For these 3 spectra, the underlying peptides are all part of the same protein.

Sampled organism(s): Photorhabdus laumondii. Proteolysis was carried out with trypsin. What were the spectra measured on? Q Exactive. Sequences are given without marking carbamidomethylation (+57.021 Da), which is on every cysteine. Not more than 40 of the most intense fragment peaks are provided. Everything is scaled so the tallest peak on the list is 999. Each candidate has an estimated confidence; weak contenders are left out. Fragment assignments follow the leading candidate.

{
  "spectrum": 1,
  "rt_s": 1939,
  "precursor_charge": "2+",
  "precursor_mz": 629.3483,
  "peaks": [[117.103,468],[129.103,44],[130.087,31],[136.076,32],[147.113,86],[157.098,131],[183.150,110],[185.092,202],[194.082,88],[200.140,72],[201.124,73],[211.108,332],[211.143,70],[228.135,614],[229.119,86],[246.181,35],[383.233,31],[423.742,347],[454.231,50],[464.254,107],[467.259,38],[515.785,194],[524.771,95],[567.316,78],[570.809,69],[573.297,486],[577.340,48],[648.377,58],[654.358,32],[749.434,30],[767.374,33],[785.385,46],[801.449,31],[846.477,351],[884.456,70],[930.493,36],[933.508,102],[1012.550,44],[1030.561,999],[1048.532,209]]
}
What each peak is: [(147.11, "y1 +K"), (246.18, "y2 +V"), (464.25, "y4 +SM"), (577.34, "y5 +I"), (648.38, "y6 +A"), (846.48, "y8 +PT"), (423.74, "y8++"), (933.51, "y9 +S"), (467.26, "y9++"), (1030.56, "y10 +P"), (515.79, "y10++"), (228.14, "b2 +VQ"), (129.10, "y1-H2O"), (130.09, "y1-NH3"), (570.81, "y11-H2O++"), (211.11, "b2-NH3"), (200.14, "a2"), (157.10, "int PS-CO"), (185.09, "int PS"), (201.12, "int IS"), (383.23, "int PTAI"), (454.23, "int PSPTA"), (567.32, "int PSPTAI")]
Candidate: VQPSPTAISMVK
Confidence: almost certain

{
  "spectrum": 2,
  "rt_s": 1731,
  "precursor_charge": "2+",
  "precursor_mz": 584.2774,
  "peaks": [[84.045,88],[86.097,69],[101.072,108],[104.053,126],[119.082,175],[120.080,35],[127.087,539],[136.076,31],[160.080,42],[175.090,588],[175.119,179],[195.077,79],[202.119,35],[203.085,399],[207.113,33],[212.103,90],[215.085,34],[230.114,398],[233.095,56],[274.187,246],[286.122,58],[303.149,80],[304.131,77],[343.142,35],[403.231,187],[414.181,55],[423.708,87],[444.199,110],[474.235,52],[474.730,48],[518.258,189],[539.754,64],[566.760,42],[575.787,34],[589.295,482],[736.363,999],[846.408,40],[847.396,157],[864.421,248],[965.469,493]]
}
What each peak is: [(175.12, "y1 +R"), (274.19, "y2 +V"), (403.23, "y3 +E"), (518.26, "y4 +D"), (589.30, "y5 +A"), (736.36, "y6 +F"), (864.42, "y7 +Q"), (965.47, "y8 +T"), (203.09, "b2 +AM"), (304.13, "b3 +T"), (846.41, "y7-H2O"), (847.40, "y7-NH3"), (423.71, "y7-H2O++"), (474.24, "y8-H2O++"), (474.73, "y8-NH3++"), (539.75, "y9-H2O++"), (286.12, "b3-H2O"), (414.18, "b4-H2O"), (175.09, "a2"), (202.12, "int TQ-CO"), (212.10, "int TQ-H2O"), (215.09, "int MT-H2O"), (230.11, "int TQ"), (233.10, "int MT"), (84.05, "immonium E-H2O"), (101.07, "immonium Q"), (104.05, "immonium M"), (120.08, "immonium F")]
Candidate: AMTQFADEVR
Confidence: almost certain

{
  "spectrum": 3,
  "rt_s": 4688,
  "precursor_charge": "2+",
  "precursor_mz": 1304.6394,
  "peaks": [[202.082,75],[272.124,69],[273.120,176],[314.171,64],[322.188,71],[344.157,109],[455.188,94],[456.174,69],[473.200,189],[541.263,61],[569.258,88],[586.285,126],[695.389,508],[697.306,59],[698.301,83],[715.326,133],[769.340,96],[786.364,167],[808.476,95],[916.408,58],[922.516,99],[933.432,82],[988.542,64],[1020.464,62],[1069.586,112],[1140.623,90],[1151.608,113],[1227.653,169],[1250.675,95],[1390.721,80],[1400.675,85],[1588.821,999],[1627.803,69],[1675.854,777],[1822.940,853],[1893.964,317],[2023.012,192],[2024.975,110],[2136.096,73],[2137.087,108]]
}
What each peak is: [(322.19, "y2 +FR"), (695.39, "y5 +PYL"), (808.48, "y6 +L"), (922.52, "y7 +N"), (1069.59, "y8 +F"), (1140.62, "y9 +A"), (1227.65, "y10 +S"), (1390.72, "y11 +Y"), (1588.82, "y13 +PT"), (1675.85, "y14 +S"), (1893.96, "y16 +AF"), (2023.01, "y17 +E"), (2136.10, "y18 +L"), (202.08, "b2 +SN"), (273.12, "b3 +A"), (344.16, "b4 +A"), (473.20, "b5 +E"), (586.29, "b6 +L"), (715.33, "b7 +E"), (786.36, "b8 +A"), (933.43, "b9 +F"), (1020.46, "b10 +S"), (455.19, "b5-H2O"), (456.17, "b5-NH3"), (569.26, "b6-NH3"), (698.30, "b7-NH3"), (769.34, "b8-NH3"), (916.41, "b9-NH3"), (272.12, "int AAE"), (314.17, "int AEL"), (2137.09, "y18 iso1")]
Candidate: SNAAELEAFSPTYSAFNLPYLFR
Confidence: almost certain

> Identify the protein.
DctP family TRAP transporter solute-binding subunit (GPY51_14240, A0A6L9JQ98).

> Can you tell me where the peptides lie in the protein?
AMTQFADEVR (44-53), SNAAELEAFSPTYSAFNLPYLFR (90-112), VQPSPTAISMVK (170-181).

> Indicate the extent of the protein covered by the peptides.
Residues covered: 45; residues in the protein: 326; coverage: 14%.